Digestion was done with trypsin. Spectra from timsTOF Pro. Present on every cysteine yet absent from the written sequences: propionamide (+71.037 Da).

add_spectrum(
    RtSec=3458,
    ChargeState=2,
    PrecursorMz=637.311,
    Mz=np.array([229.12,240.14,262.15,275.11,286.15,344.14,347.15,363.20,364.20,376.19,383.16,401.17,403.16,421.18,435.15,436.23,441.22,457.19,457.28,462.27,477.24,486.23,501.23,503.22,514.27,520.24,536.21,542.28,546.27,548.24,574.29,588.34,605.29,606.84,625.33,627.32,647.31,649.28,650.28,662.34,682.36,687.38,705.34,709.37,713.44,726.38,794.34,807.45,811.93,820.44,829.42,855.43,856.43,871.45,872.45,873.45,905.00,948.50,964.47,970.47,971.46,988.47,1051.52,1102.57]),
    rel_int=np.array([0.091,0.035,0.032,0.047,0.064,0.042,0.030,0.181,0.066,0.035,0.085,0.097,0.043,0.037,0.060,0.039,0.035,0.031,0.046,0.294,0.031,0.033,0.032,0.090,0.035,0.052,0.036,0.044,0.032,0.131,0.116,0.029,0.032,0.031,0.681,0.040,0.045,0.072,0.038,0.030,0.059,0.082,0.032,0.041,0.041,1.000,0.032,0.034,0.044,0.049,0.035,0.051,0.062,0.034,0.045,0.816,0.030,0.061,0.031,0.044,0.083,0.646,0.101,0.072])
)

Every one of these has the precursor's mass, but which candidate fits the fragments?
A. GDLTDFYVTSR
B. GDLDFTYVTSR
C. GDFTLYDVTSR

GDLDFTYVTSR, candidate B.

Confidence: 0.99
Identified fragments:
229.12  int DL
262.15  y2
344.14  int DLD
363.20  y3
383.16  b4-H2O
401.17  b4
462.27  y4
477.24  int LDFT
520.24  a5
542.28  y9-H2O^2
548.24  b5
625.33  y5
649.28  b6
726.38  y6
794.34  b7-H2O
855.43  y7-H2O
873.45  y7
970.47  y8-H2O
988.47  y8